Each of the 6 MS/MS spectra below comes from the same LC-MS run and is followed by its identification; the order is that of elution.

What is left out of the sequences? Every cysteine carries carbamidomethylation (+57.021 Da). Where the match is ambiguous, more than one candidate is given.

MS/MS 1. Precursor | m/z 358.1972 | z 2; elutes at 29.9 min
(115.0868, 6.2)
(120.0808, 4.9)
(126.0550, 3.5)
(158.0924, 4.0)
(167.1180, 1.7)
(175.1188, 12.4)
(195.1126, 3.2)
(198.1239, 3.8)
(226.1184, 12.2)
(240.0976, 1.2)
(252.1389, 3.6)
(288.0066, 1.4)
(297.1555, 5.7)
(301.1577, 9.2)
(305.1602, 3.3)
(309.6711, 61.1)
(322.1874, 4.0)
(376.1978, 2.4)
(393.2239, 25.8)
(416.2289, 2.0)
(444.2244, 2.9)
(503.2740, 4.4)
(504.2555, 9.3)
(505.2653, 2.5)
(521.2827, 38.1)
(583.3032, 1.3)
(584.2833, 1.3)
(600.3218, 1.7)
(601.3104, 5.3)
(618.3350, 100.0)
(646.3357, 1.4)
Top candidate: PPQAFR (high)
Elemental formula: C33H50N10O8 | Calculated monoisotopic mass: 714.3813 Da | Residues whose order the peaks leave open: none
Ions assigned:
(115.0868, 6.2) ?
(120.0808, 4.9) imm. F
(126.0550, 3.5) ?
(158.0924, 4.0) y1-NH3
(167.1180, 1.7) a2
(175.1188, 12.4) y1
(195.1126, 3.2) b2
(198.1239, 3.8) internal PQ-CO
(226.1184, 12.2) internal PQ
(240.0976, 1.2) ?
(252.1389, 3.6) ?
(288.0066, 1.4) ?
(297.1555, 5.7) internal PQA
(301.1577, 9.2) y5-NH3++
(305.1602, 3.3) b3-H2O
(309.6711, 61.1) y5++
(322.1874, 4.0) y2
(376.1978, 2.4) b4-H2O
(393.2239, 25.8) y3
(416.2289, 2.0) ?
(444.2244, 2.9) internal PQAF
(503.2740, 4.4) y4-H2O
(504.2555, 9.3) y4-NH3
(505.2653, 2.5) ?
(521.2827, 38.1) y4
(583.3032, 1.3) ?
(584.2833, 1.3) ?
(600.3218, 1.7) ?
(601.3104, 5.3) y5-NH3
(618.3350, 100.0) y5
(646.3357, 1.4) ?

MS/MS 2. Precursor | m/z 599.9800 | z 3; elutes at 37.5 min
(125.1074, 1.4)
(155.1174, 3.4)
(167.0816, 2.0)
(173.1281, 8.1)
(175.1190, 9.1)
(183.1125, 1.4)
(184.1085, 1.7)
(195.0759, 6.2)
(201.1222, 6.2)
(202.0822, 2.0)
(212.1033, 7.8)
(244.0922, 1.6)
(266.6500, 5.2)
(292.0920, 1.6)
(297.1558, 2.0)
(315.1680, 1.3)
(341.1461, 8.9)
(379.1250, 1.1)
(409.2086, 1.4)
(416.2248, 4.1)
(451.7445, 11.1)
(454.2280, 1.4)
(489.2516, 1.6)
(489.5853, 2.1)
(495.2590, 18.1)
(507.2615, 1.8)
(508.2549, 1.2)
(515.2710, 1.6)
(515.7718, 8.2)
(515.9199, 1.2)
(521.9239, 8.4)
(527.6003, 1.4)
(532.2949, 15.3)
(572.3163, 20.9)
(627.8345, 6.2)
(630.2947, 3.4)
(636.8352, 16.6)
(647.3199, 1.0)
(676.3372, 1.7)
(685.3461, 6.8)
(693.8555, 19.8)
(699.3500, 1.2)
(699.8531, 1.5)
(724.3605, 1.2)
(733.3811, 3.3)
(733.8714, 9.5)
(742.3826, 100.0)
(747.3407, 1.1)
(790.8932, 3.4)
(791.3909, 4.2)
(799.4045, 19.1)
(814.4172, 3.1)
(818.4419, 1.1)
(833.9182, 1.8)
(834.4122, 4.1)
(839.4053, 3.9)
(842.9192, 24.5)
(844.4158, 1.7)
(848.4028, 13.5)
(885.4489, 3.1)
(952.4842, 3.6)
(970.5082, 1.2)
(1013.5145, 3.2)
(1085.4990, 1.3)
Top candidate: LSNPNELQAAIDSNRR (high)
Elemental formula: C73H124N26O27 | Calculated monoisotopic mass: 1796.9129 Da | Residues whose order the peaks leave open: A10-I11, S13-R15
Ions assigned:
(125.1074, 1.4) ?
(155.1174, 3.4) ?
(167.0816, 2.0) ?
(173.1281, 8.1) a2
(175.1190, 9.1) y1
(183.1125, 1.4) b2-H2O
(184.1085, 1.7) internal NP-CO
(195.0759, 6.2) ?
(201.1222, 6.2) b2
(202.0822, 2.0) internal SN
(212.1033, 7.8) internal NP
(244.0922, 1.6) internal NE
(266.6500, 5.2) y4++
(292.0920, 1.6) ?
(297.1558, 2.0) b3-H2O
(315.1680, 1.3) b3
(341.1461, 8.9) internal PNE
(379.1250, 1.1) ?
(409.2086, 1.4) ?
(416.2248, 4.1) y7++
(451.7445, 11.1) y8++
(454.2280, 1.4) internal PNEL
(489.2516, 1.6) ?
(489.5853, 2.1) ?
(495.2590, 18.1) y13+++
(507.2615, 1.8) y9-NH3++
(508.2549, 1.2) b5-H2O
(515.2710, 1.6) y4-NH3
(515.7718, 8.2) y9++
(515.9199, 1.2) ?
(521.9239, 8.4) ?
(527.6003, 1.4) ?
(532.2949, 15.3) y4
(572.3163, 20.9) y10++
(627.8345, 6.2) y11-H2O++
(630.2947, 3.4) y5-NH3
(636.8352, 16.6) y11++
(647.3199, 1.0) y5
(676.3372, 1.7) ?
(685.3461, 6.8) y12-NH3++
(693.8555, 19.8) y12++
(699.3500, 1.2) ?
(699.8531, 1.5) ?
(724.3605, 1.2) ?
(733.3811, 3.3) y13-H2O++
(733.8714, 9.5) y13-NH3++
(742.3826, 100.0) y13++
(747.3407, 1.1) ?
(790.8932, 3.4) y14-NH3++
(791.3909, 4.2) y14-NH3++ iso1
(799.4045, 19.1) y14++
(814.4172, 3.1) y7-NH3
(818.4419, 1.1) ?
(833.9182, 1.8) y15-H2O++
(834.4122, 4.1) y15-NH3++
(839.4053, 3.9) ?
(842.9192, 24.5) y15++
(844.4158, 1.7) ?
(848.4028, 13.5) ?
(885.4489, 3.1) y8-NH3
(952.4842, 3.6) ?
(970.5082, 1.2) ?
(1013.5145, 3.2) y9-NH3
(1085.4990, 1.3) ?

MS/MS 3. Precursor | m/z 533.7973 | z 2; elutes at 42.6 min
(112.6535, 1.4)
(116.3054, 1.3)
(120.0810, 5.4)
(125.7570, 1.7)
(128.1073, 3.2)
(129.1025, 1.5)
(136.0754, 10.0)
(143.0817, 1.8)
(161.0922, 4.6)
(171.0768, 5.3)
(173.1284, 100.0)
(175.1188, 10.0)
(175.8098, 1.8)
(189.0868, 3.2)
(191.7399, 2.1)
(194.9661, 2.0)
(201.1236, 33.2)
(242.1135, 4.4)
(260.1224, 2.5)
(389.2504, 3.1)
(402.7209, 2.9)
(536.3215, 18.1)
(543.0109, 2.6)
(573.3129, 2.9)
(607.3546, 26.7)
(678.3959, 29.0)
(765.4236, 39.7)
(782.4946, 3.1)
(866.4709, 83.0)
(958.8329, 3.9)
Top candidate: SITSAAFTLR (high)
Elemental formula: C47H79N13O15 | Calculated monoisotopic mass: 1065.5819 Da | Residues whose order the peaks leave open: S1-I2, T8-L9
Ions assigned:
(112.6535, 1.4) ?
(116.3054, 1.3) ?
(120.0810, 5.4) imm. F
(125.7570, 1.7) ?
(128.1073, 3.2) ?
(129.1025, 1.5) ?
(136.0754, 10.0) ?
(143.0817, 1.8) internal AA
(161.0922, 4.6) internal TS-CO
(171.0768, 5.3) internal TS-H2O
(173.1284, 100.0) a2
(175.1188, 10.0) y1
(175.8098, 1.8) ?
(189.0868, 3.2) internal TS
(191.7399, 2.1) ?
(194.9661, 2.0) ?
(201.1236, 33.2) b2
(242.1135, 4.4) internal TSA-H2O
(260.1224, 2.5) internal TSA
(389.2504, 3.1) y3
(402.7209, 2.9) ?
(536.3215, 18.1) y4
(543.0109, 2.6) ?
(573.3129, 2.9) ?
(607.3546, 26.7) y5
(678.3959, 29.0) y6
(765.4236, 39.7) y7
(782.4946, 3.1) ?
(866.4709, 83.0) y8
(958.8329, 3.9) ?

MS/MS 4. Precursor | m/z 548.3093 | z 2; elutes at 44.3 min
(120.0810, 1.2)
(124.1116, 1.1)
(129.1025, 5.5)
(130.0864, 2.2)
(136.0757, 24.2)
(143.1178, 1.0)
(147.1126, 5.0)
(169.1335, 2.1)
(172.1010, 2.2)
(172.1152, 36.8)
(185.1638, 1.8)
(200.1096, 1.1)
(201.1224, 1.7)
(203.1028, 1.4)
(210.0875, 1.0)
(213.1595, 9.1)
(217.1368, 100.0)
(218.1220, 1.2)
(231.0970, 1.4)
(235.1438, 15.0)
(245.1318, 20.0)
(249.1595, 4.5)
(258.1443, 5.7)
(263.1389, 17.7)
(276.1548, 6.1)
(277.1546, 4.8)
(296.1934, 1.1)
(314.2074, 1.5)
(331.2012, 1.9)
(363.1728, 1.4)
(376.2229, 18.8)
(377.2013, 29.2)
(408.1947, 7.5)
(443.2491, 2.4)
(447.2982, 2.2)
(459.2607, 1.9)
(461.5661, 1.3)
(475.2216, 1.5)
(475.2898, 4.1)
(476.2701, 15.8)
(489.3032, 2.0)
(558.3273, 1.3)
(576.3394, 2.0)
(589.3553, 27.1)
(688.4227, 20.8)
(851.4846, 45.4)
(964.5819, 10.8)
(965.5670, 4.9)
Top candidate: MLYVLVTEK (high)
Elemental formula: C51H86N10O14S | Calculated monoisotopic mass: 1094.6046 Da | Residues whose order the peaks leave open: M1-L2
Ions assigned:
(120.0810, 1.2) ?
(124.1116, 1.1) ?
(129.1025, 5.5) y1-H2O
(130.0864, 2.2) y1-NH3
(136.0757, 24.2) imm. Y
(143.1178, 1.0) ?
(147.1126, 5.0) y1
(169.1335, 2.1) ?
(172.1010, 2.2) ?
(172.1152, 36.8) ?
(185.1638, 1.8) internal VL-CO
(200.1096, 1.1) ?
(201.1224, 1.7) internal VT
(203.1028, 1.4) internal TE-CO
(210.0875, 1.0) ?
(213.1595, 9.1) internal VL
(217.1368, 100.0) a2
(218.1220, 1.2) ?
(231.0970, 1.4) internal TE
(235.1438, 15.0) internal YV-CO
(245.1318, 20.0) b2
(249.1595, 4.5) internal LY-CO
(258.1443, 5.7) y2-H2O
(263.1389, 17.7) internal YV
(276.1548, 6.1) y2
(277.1546, 4.8) internal LY
(296.1934, 1.1) ?
(314.2074, 1.5) internal LVT
(331.2012, 1.9) ?
(363.1728, 1.4) ?
(376.2229, 18.8) internal LYV
(377.2013, 29.2) y3
(408.1947, 7.5) b3
(443.2491, 2.4) internal LVTE
(447.2982, 2.2) ?
(459.2607, 1.9) ?
(461.5661, 1.3) ?
(475.2216, 1.5) ?
(475.2898, 4.1) internal YVLV
(476.2701, 15.8) y4
(489.3032, 2.0) internal LYVL
(558.3273, 1.3) ?
(576.3394, 2.0) ?
(589.3553, 27.1) y5
(688.4227, 20.8) y6
(851.4846, 45.4) y7
(964.5819, 10.8) ?
(965.5670, 4.9) ?

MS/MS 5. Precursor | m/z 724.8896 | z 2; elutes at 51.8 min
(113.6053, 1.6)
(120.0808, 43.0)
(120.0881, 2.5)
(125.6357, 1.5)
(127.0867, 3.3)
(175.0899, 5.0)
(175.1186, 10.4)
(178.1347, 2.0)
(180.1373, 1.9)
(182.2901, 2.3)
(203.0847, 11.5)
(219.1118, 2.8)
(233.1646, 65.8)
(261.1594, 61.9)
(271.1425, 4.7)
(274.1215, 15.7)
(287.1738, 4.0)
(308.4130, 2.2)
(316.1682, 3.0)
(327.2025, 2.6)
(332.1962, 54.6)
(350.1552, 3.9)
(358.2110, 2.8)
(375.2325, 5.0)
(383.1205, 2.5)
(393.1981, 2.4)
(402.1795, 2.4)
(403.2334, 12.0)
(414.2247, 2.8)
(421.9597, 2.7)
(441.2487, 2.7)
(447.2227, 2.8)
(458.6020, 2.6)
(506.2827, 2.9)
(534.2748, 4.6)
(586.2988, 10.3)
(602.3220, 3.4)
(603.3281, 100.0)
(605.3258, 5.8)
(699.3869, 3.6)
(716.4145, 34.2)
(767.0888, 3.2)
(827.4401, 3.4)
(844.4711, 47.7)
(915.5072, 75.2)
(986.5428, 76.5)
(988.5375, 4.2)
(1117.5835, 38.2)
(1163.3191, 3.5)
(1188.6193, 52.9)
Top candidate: FLAMAAQLPMSIR (high)
Elemental formula: C65H109N17O16S2 | Calculated monoisotopic mass: 1447.7680 Da | Residues whose order the peaks leave open: F1-L2, P9-M10, S11-I12
Ions assigned:
(113.6053, 1.6) ?
(120.0808, 43.0) imm. F
(120.0881, 2.5) ?
(125.6357, 1.5) ?
(127.0867, 3.3) ?
(175.0899, 5.0) internal AM-CO
(175.1186, 10.4) y1
(178.1347, 2.0) ?
(180.1373, 1.9) ?
(182.2901, 2.3) ?
(203.0847, 11.5) internal AM
(219.1118, 2.8) ?
(233.1646, 65.8) a2
(261.1594, 61.9) b2
(271.1425, 4.7) ?
(274.1215, 15.7) internal AMA
(287.1738, 4.0) ?
(308.4130, 2.2) ?
(316.1682, 3.0) internal LAM
(327.2025, 2.6) ?
(332.1962, 54.6) b3
(350.1552, 3.9) ?
(358.2110, 2.8) y3-NH3
(375.2325, 5.0) y3
(383.1205, 2.5) ?
(393.1981, 2.4) ?
(402.1795, 2.4) internal MAAQ
(403.2334, 12.0) ?
(414.2247, 2.8) y7-NH3++
(421.9597, 2.7) ?
(441.2487, 2.7) ?
(447.2227, 2.8) ?
(458.6020, 2.6) ?
(506.2827, 2.9) a5
(534.2748, 4.6) b5
(586.2988, 10.3) y5-NH3
(602.3220, 3.4) ?
(603.3281, 100.0) y5
(605.3258, 5.8) ?
(699.3869, 3.6) y6-NH3
(716.4145, 34.2) y6
(767.0888, 3.2) ?
(827.4401, 3.4) y7-NH3
(844.4711, 47.7) y7
(915.5072, 75.2) y8
(986.5428, 76.5) y9
(988.5375, 4.2) ?
(1117.5835, 38.2) y10
(1163.3191, 3.5) ?
(1188.6193, 52.9) y11

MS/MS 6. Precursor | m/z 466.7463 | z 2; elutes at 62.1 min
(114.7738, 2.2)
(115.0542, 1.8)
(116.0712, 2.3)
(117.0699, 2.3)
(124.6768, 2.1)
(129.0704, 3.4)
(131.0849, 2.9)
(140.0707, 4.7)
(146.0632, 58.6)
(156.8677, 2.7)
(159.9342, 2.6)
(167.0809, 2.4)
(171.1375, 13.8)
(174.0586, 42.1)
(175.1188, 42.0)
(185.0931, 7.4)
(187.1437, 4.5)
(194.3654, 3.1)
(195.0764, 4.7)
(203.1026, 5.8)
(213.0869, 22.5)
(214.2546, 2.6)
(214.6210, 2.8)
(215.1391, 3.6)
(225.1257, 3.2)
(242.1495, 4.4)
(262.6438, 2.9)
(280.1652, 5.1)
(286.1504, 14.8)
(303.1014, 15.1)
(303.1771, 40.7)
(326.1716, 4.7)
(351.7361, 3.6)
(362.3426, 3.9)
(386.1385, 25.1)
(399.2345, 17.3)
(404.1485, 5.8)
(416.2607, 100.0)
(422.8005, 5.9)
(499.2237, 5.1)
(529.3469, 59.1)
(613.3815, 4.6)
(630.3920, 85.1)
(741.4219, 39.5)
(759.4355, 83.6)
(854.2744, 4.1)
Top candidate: [+42.0106]-METLLQR (high)
Elemental formula: C39H69N11O13S | Calculated monoisotopic mass: 931.4797 Da | Residues whose order the peaks leave open: none
Ions assigned:
(114.7738, 2.2) ?
(115.0542, 1.8) ?
(116.0712, 2.3) ?
(117.0699, 2.3) ?
(124.6768, 2.1) ?
(129.0704, 3.4) ?
(131.0849, 2.9) ?
(140.0707, 4.7) ?
(146.0632, 58.6) a1
(156.8677, 2.7) ?
(159.9342, 2.6) ?
(167.0809, 2.4) ?
(171.1375, 13.8) ?
(174.0586, 42.1) b1
(175.1188, 42.0) y1
(185.0931, 7.4) ?
(187.1437, 4.5) internal TL-CO
(194.3654, 3.1) ?
(195.0764, 4.7) ?
(203.1026, 5.8) ?
(213.0869, 22.5) ?
(214.2546, 2.6) ?
(214.6210, 2.8) ?
(215.1391, 3.6) internal TL
(225.1257, 3.2) ?
(242.1495, 4.4) internal LQ
(262.6438, 2.9) ?
(280.1652, 5.1) ?
(286.1504, 14.8) y2-NH3
(303.1014, 15.1) b2
(303.1771, 40.7) y2
(326.1716, 4.7) ?
(351.7361, 3.6) ?
(362.3426, 3.9) ?
(386.1385, 25.1) b3-H2O
(399.2345, 17.3) y3-NH3
(404.1485, 5.8) b3
(416.2607, 100.0) y3
(422.8005, 5.9) ?
(499.2237, 5.1) b4-H2O
(529.3469, 59.1) y4
(613.3815, 4.6) ?
(630.3920, 85.1) y5
(741.4219, 39.5) y6-H2O
(759.4355, 83.6) y6
(854.2744, 4.1) ?

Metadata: Taxon: Homo sapiens. Fragment ions were generated by HCD.